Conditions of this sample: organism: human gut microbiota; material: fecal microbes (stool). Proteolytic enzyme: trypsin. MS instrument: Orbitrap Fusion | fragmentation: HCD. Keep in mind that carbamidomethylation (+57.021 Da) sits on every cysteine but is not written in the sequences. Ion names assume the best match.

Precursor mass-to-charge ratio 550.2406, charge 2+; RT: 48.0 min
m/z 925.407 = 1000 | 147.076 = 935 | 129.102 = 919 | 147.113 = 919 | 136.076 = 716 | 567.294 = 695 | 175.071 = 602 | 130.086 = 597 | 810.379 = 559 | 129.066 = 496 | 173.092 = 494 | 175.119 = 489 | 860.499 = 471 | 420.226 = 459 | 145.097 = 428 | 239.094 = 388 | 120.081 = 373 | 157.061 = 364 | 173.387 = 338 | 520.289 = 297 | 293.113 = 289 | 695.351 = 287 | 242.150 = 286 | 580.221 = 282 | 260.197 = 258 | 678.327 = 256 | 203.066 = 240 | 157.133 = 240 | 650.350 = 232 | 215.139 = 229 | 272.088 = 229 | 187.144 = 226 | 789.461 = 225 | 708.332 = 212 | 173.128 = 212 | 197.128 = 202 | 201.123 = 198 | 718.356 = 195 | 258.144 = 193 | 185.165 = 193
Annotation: {"y1": 147.11, "y2": 260.20, "y3": 420.23, "y4": 567.29, "y5": 695.35, "y6": 810.38, "y7": 925.41, "b2": 175.07, "y1-H2O": 129.10, "y1-NH3": 130.09, "y5-NH3": 678.33, "b2-H2O": 157.06, "b3-H2O": 272.09, "a2": 147.08, "SD internal": 203.07, "imm F": 120.08}
Suggested sequence: SSDDQFCLK
Estimated confidence: 99%
Close rivals: none close
Modifications: only the fixed ones | Explained intensity: 54% | Backbone bonds with an ion: 7 of 8 | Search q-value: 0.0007 | Precursor neutral mass: 1098.467 Da | Specificity: one end was not made by the enzyme | Residues the ladder does not order: none